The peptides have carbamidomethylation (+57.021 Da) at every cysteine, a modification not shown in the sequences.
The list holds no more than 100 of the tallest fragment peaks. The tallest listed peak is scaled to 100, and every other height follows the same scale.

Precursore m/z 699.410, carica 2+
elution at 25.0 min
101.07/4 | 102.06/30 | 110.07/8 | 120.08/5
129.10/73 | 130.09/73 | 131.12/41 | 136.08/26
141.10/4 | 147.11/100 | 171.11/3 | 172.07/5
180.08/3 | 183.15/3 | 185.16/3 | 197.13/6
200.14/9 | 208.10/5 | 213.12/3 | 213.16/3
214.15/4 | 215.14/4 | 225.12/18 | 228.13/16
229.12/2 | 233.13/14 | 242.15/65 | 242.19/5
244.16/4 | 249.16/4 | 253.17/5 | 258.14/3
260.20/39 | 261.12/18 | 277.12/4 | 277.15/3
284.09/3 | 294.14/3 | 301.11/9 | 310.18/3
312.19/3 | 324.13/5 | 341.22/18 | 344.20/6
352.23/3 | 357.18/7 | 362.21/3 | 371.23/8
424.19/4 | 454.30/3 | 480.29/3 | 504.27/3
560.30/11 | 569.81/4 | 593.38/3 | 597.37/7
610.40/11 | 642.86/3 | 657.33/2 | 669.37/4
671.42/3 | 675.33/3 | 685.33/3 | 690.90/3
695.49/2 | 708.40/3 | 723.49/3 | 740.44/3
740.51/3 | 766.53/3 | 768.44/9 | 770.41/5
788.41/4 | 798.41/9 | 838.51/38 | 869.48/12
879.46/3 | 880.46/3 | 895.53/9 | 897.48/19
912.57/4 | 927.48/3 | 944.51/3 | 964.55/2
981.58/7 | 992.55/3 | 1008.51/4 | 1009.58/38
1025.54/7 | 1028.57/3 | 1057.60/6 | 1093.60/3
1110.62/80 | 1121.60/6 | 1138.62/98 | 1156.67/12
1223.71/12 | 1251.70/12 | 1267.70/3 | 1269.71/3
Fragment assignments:
147.11,y1
260.20,y2
560.30,y5
675.33,y6
788.41,y7
944.51,y8
1057.60,y9
1156.67,y10
642.86,y11++
242.15,b2
341.22,b3
454.30,b4
610.40,b5
723.49,b6
838.51,b7
895.53,b8
1009.58,b9
1138.62,b10
569.81,b10++
1251.70,b11
129.10,y1-H2O
130.09,y1-NH3
242.19,y2-H2O
371.23,y3-H2O
927.48,y8-NH3
1267.70,y11-NH3
225.12,b2-NH3
593.38,b5-NH3
992.55,b9-NH3
1121.60,b10-NH3
214.15,a2
695.49,a6
981.58,a9
1110.62,a10
1223.71,a11
690.90,parent-NH3++
172.07,int GN
185.16,int VL-CO
200.14,int QV-CO
213.16,int VL
228.13,int QV
229.12,int LD
301.11,int GNE
357.18,int NEI
101.07,Imm-Q
102.06,Imm-E
ID: LQVLRLDGNEIK, high
Modified residues: none
Calculated mass: 1396.8038 Da
Bond coverage: 11 of 11
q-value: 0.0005
Protein match: Fibromodulin (FMOD, A2Q126)
Protein positions: 345-356
Protein's organism: Equus caballus
Order not shown by the fragments: none

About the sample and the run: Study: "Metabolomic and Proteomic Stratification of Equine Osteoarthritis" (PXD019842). The material is from Equus caballus. Recorded for this sample: material: synovial fluid; extract: ProteoMiner depleted. Enzymatic digestion was performed using trypsin. Instrument of acquisition: Q Exactive.